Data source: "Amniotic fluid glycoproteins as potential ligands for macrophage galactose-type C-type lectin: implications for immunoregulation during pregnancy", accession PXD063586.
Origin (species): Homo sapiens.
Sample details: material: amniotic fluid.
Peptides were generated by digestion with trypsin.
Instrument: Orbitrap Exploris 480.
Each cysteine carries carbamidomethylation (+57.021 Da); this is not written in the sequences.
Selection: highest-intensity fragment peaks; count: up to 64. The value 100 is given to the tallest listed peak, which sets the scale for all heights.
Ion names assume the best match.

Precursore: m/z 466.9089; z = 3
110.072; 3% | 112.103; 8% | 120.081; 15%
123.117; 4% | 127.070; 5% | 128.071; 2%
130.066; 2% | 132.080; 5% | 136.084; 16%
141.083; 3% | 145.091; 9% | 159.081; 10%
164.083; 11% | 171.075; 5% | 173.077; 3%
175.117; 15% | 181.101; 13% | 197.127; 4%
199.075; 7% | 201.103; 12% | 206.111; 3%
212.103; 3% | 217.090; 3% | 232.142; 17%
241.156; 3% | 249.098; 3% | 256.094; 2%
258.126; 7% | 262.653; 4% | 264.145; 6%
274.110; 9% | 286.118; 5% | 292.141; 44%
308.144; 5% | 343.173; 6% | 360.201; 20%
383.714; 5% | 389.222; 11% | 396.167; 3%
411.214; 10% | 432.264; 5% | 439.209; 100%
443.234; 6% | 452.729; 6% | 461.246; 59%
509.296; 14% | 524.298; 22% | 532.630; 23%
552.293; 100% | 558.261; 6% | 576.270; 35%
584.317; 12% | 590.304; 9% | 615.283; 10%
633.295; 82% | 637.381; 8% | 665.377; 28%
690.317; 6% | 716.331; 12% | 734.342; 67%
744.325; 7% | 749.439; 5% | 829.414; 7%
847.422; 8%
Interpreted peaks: 175.12 y1 +R, 232.14 y2 +G, 360.20 y3 +Q, 461.25 y4 +T, 576.27 y5 +D, 633.30 y6 +G, 734.34 y7 +T, 847.42 y8 +L, 164.08 b1 +(+26)-H, 292.14 b2 +Q, 439.21 b3 +F, 552.29 b4 +L, 665.38 b5 +L, 383.71 b6++ +T, 343.17 y3-NH3, 443.23 y4-H2O, 558.26 y5-H2O, 615.28 y6-H2O, 308.14 y6-H2O++, 716.33 y7-H2O, 829.41 y8-H2O, 264.15 a2, 411.21 a3, 524.30 a4, 637.38 a5, 110.07 immonium H, 120.08 immonium F
Top hit: (+26)-HQFLLTGDTQGR
ID confidence: strong
Modifications: an acetaldehyde adduct on the N-terminus
Monoisotopic mass: 1397.7052 Da
Precursor error: -0.2 ppm
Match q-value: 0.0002
Measured neutral mass: 1397.705 Da